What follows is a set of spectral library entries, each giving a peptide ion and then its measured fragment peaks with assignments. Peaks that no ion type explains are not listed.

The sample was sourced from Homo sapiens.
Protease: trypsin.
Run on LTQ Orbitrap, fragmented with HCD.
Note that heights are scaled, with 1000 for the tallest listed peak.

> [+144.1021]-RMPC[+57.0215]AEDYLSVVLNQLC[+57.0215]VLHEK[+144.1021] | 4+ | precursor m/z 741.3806
moz:110.071; int:83; ion:Imm-H
moz:133.042; int:40; ion:Imm-C(cam)
moz:136.076; int:141; ion:Imm-Y
moz:145.109; int:64; ion:tag ion
moz:159.113; int:113; ion:internal SV-CO
moz:187.107; int:50; ion:internal SV
moz:243.108; int:43; ion:internal NQ
moz:265.155; int:34; ion:b3++
moz:291.215; int:362; ion:y1
moz:345.171; int:151; ion:b4++
moz:356.193; int:67; ion:internal LNQ
moz:380.689; int:88; ion:b5++
moz:402.247; int:325; ion:y2-H2O
moz:415.225; int:40; ion:b2-NH3
moz:420.257; int:350; ion:y2
moz:432.251; int:52; ion:b2
moz:445.211; int:225; ion:b6++
moz:465.254; int:54; ion:y6++
moz:493.719; int:37; ion:b7-H2O++
moz:494.220; int:39; ion:b7-H2O++ isotope
moz:502.724; int:1000; ion:b7++
moz:557.316; int:424; ion:y3
moz:577.314; int:71; ion:y8-NH3++
moz:584.255; int:198; ion:b8++
moz:640.799; int:91; ion:b9++
moz:641.298; int:107; ion:b9++ isotope
moz:642.846; int:183; ion:y9++
moz:670.401; int:277; ion:y4
moz:675.309; int:365; ion:b10-H2O++
moz:684.314; int:77; ion:b10++
moz:699.389; int:136; ion:y10++
moz:699.890; int:198; ion:y10++ isotope
moz:724.845; int:54; ion:b11-H2O++
moz:725.346; int:57; ion:b11-H2O++ isotope
moz:733.849; int:36; ion:b11++
moz:748.920; int:54; ion:y11++
moz:749.426; int:68; ion:y11++ isotope
moz:760.365; int:34; ion:b5
moz:769.471; int:69; ion:y5
moz:929.499; int:51; ion:y6
moz:1004.439; int:56; ion:b7
Confidence: 99%

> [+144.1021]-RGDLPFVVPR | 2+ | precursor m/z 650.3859
moz:112.086; int:149; ion:Imm-R-NH3
moz:120.081; int:352; ion:Imm-F
moz:145.108; int:308; ion:tag ion
moz:158.092; int:218; ion:y1-NH3
moz:175.119; int:344; ion:y1
moz:197.128; int:75; ion:internal VP
moz:217.133; int:107; ion:internal PF-CO
moz:245.127; int:94; ion:internal PF
moz:255.144; int:124; ion:y2-NH3
moz:272.171; int:194; ion:y2
moz:342.201; int:142; ion:b5++
moz:371.240; int:108; ion:y3
moz:415.735; int:108; ion:b6++
moz:456.233; int:464; ion:b3-NH3
moz:470.309; int:72; ion:y4
moz:473.259; int:1000; ion:b3
moz:586.341; int:149; ion:b4
moz:617.378; int:68; ion:y5
moz:641.382; int:62; ion:p-H2O++
moz:641.874; int:732; ion:p-NH3++
moz:714.431; int:328; ion:y6
moz:827.514; int:293; ion:y7
moz:830.466; int:119; ion:b6
moz:929.531; int:96; ion:b7
Confidence: 99%